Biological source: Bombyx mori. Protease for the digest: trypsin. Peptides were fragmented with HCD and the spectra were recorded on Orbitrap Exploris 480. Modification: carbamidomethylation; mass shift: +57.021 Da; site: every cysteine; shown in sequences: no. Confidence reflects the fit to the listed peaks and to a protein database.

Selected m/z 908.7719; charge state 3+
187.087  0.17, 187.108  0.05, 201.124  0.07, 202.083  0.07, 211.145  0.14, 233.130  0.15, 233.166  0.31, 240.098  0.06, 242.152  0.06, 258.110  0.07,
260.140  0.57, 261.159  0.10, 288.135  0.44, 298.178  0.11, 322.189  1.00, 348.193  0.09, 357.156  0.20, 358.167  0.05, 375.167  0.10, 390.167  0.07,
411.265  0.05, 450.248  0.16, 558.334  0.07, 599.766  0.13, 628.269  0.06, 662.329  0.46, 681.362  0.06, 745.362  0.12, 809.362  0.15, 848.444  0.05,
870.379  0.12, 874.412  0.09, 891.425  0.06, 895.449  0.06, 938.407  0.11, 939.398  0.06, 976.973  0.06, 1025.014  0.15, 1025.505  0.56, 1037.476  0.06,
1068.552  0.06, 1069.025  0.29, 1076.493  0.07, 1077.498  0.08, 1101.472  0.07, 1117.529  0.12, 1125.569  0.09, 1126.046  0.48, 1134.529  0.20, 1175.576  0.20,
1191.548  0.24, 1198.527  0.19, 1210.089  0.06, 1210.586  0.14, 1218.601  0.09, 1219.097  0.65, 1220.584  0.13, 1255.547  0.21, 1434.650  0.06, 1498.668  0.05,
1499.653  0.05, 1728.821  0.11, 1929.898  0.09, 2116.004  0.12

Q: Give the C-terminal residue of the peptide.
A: That is arginine (R).

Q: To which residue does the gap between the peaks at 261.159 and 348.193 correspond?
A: The residue matching the gap of 87.034 is serine (S), residue mass 87.032.

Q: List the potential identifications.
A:
1) FISPIIQDNPTGWGPYEM[Oxidation]PDQFR (prob. 0.90)

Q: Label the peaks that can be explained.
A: 233.166: a2; 261.159: b2; 298.178: int ISP; 322.189: y2; 348.193: b3; 390.167: int PYE; 411.265: int ISPI; 450.248: y3; 558.334: b5; 599.766: y9^2; 662.329: y5; 681.362: int PIIQDN; 745.362: y6-CH4SO; 809.362: y6; 874.412: y7-CH4SO; 938.407: y7; 1037.476: y8-CH4SO; 1101.472: y8; 1134.529: y9-CH4SO; 1191.548: y10-CH4SO; 1198.527: y9; 1255.547: y10; 1434.650: y12-CH4SO